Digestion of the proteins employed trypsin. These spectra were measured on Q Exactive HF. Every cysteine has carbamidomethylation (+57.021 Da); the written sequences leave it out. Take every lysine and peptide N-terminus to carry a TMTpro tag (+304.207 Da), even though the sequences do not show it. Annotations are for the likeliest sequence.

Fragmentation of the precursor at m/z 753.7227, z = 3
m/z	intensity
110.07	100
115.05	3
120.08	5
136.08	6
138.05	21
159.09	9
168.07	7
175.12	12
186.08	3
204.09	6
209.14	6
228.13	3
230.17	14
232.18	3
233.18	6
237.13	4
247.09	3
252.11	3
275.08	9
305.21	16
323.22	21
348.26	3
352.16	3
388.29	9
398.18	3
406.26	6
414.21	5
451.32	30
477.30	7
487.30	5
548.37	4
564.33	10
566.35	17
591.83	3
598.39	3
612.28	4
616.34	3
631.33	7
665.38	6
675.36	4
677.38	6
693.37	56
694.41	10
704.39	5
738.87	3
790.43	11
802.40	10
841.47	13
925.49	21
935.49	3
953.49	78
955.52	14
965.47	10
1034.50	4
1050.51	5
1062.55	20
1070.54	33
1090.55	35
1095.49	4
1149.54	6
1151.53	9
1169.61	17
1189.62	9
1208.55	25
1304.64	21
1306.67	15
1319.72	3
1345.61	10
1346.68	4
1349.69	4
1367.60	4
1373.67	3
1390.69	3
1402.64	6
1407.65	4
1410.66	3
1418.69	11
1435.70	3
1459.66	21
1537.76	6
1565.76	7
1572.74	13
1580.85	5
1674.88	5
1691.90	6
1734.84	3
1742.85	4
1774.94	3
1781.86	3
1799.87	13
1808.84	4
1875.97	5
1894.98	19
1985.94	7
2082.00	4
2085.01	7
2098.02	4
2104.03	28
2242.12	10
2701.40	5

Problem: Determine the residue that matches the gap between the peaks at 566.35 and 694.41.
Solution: gap=128.06; residue=glutamine (Q); residue mass=128.06

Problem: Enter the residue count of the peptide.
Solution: Number of residues: 14.

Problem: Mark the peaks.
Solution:
110.07  immonium H
953.49  b6
693.37  b4
1090.55  b7
1070.54  y6
451.32  y1
925.49  a6
1304.64  b9
1062.55  a7
566.35  y2
1169.61  y7
305.21  whole tag
1306.67  y8
955.52  y5
841.47  y4
1418.69  b10
790.43  b5
564.33  b3
694.41  y3
1189.62  b8
1565.76  b11
477.30  b2
665.38  a4
677.38  y3-NH3
209.14  HV-CO internal
406.26  b1
1537.76  a11
136.08  immonium Y
120.08  immonium F
237.13  HV internal
1808.84  b13
675.36  b4-H2O
612.28  PYHVD internal
398.18  PYH internal
935.49  b6-H2O
1390.69  a10
352.16  HVD internal

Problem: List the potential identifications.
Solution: TASEPYHVDNFQDK
Confidence: 99%